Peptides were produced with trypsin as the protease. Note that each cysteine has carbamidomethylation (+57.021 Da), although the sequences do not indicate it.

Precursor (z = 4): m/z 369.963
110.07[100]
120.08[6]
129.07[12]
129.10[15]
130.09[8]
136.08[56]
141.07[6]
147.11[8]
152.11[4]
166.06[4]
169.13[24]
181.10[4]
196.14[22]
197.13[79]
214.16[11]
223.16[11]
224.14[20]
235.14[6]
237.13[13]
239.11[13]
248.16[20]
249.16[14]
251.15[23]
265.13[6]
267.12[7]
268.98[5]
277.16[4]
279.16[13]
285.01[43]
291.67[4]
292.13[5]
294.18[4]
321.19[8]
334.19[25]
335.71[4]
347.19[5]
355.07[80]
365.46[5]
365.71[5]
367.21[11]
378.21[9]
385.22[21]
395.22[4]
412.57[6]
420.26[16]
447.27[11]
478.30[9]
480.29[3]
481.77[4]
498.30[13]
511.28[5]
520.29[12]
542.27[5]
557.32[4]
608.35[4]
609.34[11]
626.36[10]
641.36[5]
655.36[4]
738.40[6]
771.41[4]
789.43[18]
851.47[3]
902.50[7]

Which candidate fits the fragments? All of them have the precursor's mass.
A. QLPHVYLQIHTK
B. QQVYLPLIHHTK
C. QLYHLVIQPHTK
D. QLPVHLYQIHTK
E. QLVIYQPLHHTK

QLPVHLYQIHTK, choice D. Matches among the b and y ions: 9 for A, 3 for B, 6 for C, 12 for D and 4 for E.

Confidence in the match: 99%
Annotation: imm. H at 110.07; y(1)-H2O at 129.10; y(1)-NH3 at 130.09; imm. Y at 136.08; y(1) at 147.11; int. PV-CO at 169.13; int. PV at 197.13; a(2) at 214.16; int. HL-CO at 223.16; b(2)-H2O at 224.14; int. VH at 237.13; int. HT at 239.11; y(2) at 248.16; int. LY-CO at 249.16; int. HL at 251.15; int. LY at 277.16; b(5)-H2O^2+ at 279.16; int. YQ at 292.13; b(3)-H2O at 321.19; int. PVH at 334.19; b(6)-H2O^2+ at 335.71; y(8)^3+ at 347.19; prec-H2O^4+ at 365.46; prec-NH3^4+ at 365.71; y(3)-H2O at 367.21; y(3) at 385.22; y(6)^2+ at 395.22; y(10)^3+ at 412.57; b(4)-H2O at 420.26; int. LPVH at 447.27; y(4)-H2O at 480.29; y(4) at 498.30; y(8)-H2O^2+ at 511.28; y(8)^2+ at 520.29; int. HLYQ at 542.27; b(5)-H2O at 557.32; y(5)-H2O at 608.35; y(5)-NH3 at 609.34; y(5) at 626.36; int. PVHLYQ at 738.40; y(6)-H2O at 771.41; y(6) at 789.43; b(7) at 851.47; y(7) at 902.50